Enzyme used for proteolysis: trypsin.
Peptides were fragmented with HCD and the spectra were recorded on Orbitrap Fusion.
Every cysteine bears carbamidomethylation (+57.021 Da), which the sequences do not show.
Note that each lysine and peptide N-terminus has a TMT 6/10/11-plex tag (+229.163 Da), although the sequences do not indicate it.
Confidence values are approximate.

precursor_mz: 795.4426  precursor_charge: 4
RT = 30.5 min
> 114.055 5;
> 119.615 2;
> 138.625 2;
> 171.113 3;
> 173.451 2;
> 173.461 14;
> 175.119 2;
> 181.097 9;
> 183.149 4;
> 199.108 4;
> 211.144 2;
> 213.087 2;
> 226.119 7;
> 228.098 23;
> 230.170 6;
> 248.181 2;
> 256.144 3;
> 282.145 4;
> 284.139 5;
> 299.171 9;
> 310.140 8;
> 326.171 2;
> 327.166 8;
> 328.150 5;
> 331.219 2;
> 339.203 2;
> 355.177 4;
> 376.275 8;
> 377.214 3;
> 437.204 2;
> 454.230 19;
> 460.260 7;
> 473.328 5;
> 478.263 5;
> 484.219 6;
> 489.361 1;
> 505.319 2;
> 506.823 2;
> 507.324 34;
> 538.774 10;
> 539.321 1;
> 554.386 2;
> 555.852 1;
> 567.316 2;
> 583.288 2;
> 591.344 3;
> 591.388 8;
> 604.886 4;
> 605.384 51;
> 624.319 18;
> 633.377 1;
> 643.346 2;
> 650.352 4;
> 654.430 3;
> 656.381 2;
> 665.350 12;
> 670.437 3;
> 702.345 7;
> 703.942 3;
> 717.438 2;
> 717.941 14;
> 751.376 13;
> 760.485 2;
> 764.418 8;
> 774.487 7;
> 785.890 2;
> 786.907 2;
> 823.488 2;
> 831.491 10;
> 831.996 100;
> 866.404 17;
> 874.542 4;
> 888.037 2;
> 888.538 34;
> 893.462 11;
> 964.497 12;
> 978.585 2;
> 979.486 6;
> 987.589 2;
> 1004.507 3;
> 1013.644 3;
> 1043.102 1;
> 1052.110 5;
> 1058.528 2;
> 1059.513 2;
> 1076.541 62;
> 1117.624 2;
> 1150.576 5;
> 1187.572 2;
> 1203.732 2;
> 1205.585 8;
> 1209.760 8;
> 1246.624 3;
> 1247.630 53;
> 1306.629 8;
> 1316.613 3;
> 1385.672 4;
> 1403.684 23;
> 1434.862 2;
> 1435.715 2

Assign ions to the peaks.
y1 (175.119) | y3 (377.214) | y4 (478.263) | y5 (591.344) | y6 (751.376) | y7 (866.404) | y8 (979.486) | y9 (1076.541) | y9++ (538.774) | y10 (1205.585) | y11 (1306.629) | y12 (1403.684) | y12++ (702.345) | b1 (331.219) | b2 (460.260) | b4 (656.381) | b5 (1013.644) | b5++ (507.324) | b6++ (555.852) | b7 (1209.760) | b7++ (605.384) | b9 (1434.862) | b9++ (717.941) | b10++ (774.487) | b11++ (831.996) | b12++ (888.538) | b14++ (987.589) | b15++ (1052.110) | y9-H2O (1058.528) | y9-NH3 (1059.513) | y10-H2O (1187.572) | y12-H2O (1385.672) | b11-NH3++ (823.488) | b14-H2O++ (978.585) | b15-H2O++ (1043.102) | internal-PT-CO (171.113) | internal-PT-H2O (181.097) | internal-LP-CO (183.149) | internal-PT (199.108) | internal-LP (211.144) | internal-PQ (226.119) | internal-PTE-H2O (310.140) | internal-EPV (326.171) | internal-PTE (328.150) | internal-PQL (339.203) | internal-PQLD (454.230) | internal-PVK (554.386) | internal-PQLDL (567.316) | internal-PVPQLD (650.352) | whole tag (230.170)

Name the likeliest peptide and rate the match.
TEPVKPVPQLDLPTEPLDCLTTTR (near certain, 99%)

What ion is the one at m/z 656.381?
The ion at m/z 656.381 is b4, corresponding to the first 4 residues (TEPV), charge 1+.

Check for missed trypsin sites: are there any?
Zero missed sites.

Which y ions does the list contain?
y1, y3, y4, y5, y6, y7, y8, y9, y10, y11 and y12.

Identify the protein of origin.
Stabilizer of axonemal microtubules 1 (SAXO1, Q8IYX7), residues 352 to 375.